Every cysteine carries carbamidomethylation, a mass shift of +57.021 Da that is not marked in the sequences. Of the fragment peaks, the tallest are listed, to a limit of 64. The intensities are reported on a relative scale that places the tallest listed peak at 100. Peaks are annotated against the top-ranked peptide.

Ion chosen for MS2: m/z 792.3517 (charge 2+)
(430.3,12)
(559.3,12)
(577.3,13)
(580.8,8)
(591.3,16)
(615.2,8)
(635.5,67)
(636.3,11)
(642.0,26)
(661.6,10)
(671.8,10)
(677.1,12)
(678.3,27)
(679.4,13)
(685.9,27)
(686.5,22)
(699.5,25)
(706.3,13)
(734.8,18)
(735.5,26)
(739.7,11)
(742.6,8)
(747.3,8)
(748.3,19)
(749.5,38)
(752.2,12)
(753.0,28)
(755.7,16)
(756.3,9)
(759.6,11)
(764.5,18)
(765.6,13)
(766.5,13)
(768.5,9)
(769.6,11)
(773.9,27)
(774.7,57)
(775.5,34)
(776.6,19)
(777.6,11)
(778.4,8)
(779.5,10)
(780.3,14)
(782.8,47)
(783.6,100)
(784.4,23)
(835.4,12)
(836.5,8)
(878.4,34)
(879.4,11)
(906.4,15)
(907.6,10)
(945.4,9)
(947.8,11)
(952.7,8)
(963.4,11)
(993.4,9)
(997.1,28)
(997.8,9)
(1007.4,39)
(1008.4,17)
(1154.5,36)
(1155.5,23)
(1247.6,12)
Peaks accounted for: 591.3 (y5), 678.3 (y6 +S), 749.5 (y7 +A), 878.4 (y8 +E), 1007.4 (y9 +E), 1154.5 (y10 +F), 642.0 (y11++ +K), 699.5 (y12++ +D), 734.8 (y13++ +A), 430.3 (b4), 577.3 (b5 +F), 706.3 (b6 +E), 835.4 (b7 +E), 906.4 (b8 +A), 993.4 (b9 +S), 559.3 (b5-H2O), 580.8 (b11-H2O++), 783.6 (prec-H2O++), 679.4 (y6 isotope), 836.5 (b7 isotope), 879.4 (y8 isotope), 1008.4 (y9 isotope), 1155.5 (y10 isotope)
Candidate: DADKFEEASGQMQK (99%)
Cleavages seen: 9 of 13 | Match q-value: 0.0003 | Organism: Magallana gigas | Observed mass: 1582.689 Da

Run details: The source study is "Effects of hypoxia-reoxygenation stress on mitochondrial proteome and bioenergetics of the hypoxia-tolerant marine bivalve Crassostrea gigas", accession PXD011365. The sample analysed here came from Magallana gigas. Sample conditions: material: gill mitochondria; extract: phosphoprotein-enriched mitochondrial proteins. Enzymatic digestion was performed using trypsin. Fragment masses are of low resolution, good to about 0.5 m/z.